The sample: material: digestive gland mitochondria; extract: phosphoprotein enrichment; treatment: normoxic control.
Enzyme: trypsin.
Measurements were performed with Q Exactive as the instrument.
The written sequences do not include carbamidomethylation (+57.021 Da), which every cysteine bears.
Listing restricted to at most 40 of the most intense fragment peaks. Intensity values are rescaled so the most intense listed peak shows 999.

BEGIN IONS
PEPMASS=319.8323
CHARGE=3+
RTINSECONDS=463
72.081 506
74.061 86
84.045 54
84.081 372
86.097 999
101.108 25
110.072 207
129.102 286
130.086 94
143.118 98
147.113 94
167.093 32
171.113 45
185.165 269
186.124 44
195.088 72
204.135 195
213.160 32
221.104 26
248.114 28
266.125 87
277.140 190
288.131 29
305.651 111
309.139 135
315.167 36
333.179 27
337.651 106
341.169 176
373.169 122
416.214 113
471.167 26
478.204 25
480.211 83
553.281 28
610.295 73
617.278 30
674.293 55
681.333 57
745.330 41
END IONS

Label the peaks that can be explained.
imm. V 72.08, y1²⁺ 74.06, imm. E-H2O 84.05, imm. K-NH3 84.08, imm. L/I 86.10, imm. K 101.11, imm. H 110.07, y1-H2O 129.10, y1-NH3 130.09, internal VA-CO 143.12, y1 147.11, y3²⁺ 167.09, internal VA 171.11, a2 185.17, y2-H2O 186.12, internal GH 195.09, y2 204.14, b2 213.16, internal AGH 266.13, y5-CH4SO²⁺ 277.14, y6-CH4SO²⁺ 305.65, y5²⁺ 309.14, y3-H2O 315.17, y3 333.18, y6²⁺ 337.65, y7-CH4SO²⁺ 341.17, y7²⁺ 373.17, y4-CH4SO 416.21, internal GHM(+15.99)E 471.17, y4 480.21, y6-CH4SO 610.30, y5 617.28, y6 674.29, y7-CH4SO 681.33, y7 745.33

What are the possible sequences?
LVAGHM(+15.99)EGK
Chance of being right: 99%

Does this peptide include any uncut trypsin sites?
No, none.

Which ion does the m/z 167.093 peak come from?
The peak at m/z 167.093 is assigned to y3²⁺, which represents the last 3 residues (EGK), charge 2+.

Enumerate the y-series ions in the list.
y1, y2, y3, y4, y5, y6 and y7.

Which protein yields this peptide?
PDP (MEDL_41811, A0A8S3TES0), residues 78 to 86.